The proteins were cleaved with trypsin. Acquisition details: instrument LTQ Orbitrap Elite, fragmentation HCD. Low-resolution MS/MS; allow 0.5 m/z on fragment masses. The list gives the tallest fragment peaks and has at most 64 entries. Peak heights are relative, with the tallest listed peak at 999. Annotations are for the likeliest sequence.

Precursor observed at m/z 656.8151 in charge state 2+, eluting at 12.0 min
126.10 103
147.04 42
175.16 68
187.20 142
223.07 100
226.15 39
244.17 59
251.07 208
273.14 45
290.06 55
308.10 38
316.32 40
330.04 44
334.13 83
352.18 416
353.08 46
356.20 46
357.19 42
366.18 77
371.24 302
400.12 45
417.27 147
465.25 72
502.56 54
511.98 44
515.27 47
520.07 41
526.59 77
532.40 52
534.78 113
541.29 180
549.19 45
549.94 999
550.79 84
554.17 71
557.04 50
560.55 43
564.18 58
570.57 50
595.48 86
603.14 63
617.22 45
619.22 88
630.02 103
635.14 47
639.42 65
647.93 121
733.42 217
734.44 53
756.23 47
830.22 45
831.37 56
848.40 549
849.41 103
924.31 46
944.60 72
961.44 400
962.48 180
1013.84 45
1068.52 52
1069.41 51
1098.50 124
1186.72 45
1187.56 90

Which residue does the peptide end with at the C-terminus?
Arginine [R].

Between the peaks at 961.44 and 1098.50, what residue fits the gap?
Difference 137.06, in line with histidine (H) (residue mass 137.06).

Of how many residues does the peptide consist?
It has 11 residues.

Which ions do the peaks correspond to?
y1 at 175.16; y3 at 417.27; y4 at 532.40; y5 at 619.22; y6 at 733.42; y7 at 848.40; y8 at 961.44; y9 at 1098.50; y9++ at 549.94; b3 at 352.18; b4 at 465.25; y3-NH3 at 400.12; y4-NH3 at 515.27; y7-NH3 at 831.37; b3-H2O at 334.13; a2 at 187.20; p-H2O++ at 647.93; b3 13C at 353.08; y6 13C at 734.44; y7 13C at 849.41; y8 13C at 962.48

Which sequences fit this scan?
TIHLDNSDQNR
Confidence: secure